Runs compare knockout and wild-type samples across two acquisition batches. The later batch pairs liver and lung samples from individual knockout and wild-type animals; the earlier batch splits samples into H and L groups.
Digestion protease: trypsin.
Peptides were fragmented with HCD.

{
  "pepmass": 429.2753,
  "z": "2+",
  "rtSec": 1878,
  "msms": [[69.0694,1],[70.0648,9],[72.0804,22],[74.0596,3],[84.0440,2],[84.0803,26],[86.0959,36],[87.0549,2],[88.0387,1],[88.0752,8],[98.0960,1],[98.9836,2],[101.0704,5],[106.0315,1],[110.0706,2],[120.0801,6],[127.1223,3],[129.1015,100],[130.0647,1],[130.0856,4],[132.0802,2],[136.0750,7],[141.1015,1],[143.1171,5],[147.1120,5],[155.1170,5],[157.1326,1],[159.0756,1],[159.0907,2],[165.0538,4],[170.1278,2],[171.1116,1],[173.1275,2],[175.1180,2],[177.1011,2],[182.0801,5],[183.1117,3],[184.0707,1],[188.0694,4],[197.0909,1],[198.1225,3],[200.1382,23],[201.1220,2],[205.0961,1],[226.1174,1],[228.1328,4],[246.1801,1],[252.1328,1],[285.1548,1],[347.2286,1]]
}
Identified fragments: 147.1120 y1 +K | 246.1801 y2 +V | 347.2286 y3 +T | 228.1328 b2 +[+57.0215]-VA | 285.1548 b3 +G | 130.0856 y1-NH3 | 129.1015 a1 | 200.1382 a2 | 143.1171 int. GI-CO | 171.1116 int. GI | 173.1275 int. TV-CO | 183.1117 int. TV-H2O | 201.1220 int. TV | 72.0804 V immonium | 74.0596 T immonium | 84.0803 K-NH3 immonium | 86.0959 L/I immonium
Shortlist:
#1 [+57.0215]-VAGILTVK (35%)
#2 something unlisted (65%)
Observed mass: 856.536 Da